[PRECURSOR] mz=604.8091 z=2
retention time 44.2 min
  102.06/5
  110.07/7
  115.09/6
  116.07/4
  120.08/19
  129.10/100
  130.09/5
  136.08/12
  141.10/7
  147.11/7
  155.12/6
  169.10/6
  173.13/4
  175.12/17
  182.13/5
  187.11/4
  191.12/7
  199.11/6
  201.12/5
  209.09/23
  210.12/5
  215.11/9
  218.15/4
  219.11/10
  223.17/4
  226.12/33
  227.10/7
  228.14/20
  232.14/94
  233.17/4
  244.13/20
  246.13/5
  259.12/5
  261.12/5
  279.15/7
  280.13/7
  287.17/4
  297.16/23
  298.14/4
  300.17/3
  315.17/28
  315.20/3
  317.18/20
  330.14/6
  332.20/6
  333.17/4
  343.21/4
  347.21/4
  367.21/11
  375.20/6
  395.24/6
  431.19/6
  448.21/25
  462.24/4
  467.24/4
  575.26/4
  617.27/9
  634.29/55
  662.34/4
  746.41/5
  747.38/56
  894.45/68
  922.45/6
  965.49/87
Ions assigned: 175.12 is y1, 232.14 is y2, 448.21 is y4, 634.29 is y5, 747.38 is y6, 894.45 is y7, 965.49 is y8, 244.13 is b2, 315.17 is b3, 462.24 is b4, 215.11 is y2-NH3, 330.14 is y3-NH3, 431.19 is y4-NH3, 617.27 is y5-NH3, 226.12 is b2-H2O, 227.10 is b2-NH3, 297.16 is b3-H2O, 298.14 is b3-NH3, 287.17 is a3, 191.12 is int. AF-CO, 219.11 is int. AF, 300.17 is int. LW, 332.20 is int. AFL, 347.21 is int. KAF, 120.08 is imm F
Putative IDs: {"DKAFLWTDGR": "99%"}
PTMs: none | Chemical formula: C55H81N15O16 | Calculated mass: 1207.5986 Da | Precursor mass error: +4.2 ppm | Explained intensity: 63% | Bonds covered: 7 of 9 | Protein match: Xaa-Pro aminopeptidase (HMPREF9195_01675, A0AA87NM14) | Location: 60-69 | Precursor neutral mass: 1207.604 Da | Stretches of unproven order: D1-K2, T7-D8

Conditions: The digesting enzyme was trypsin. Instrument = Q Exactive.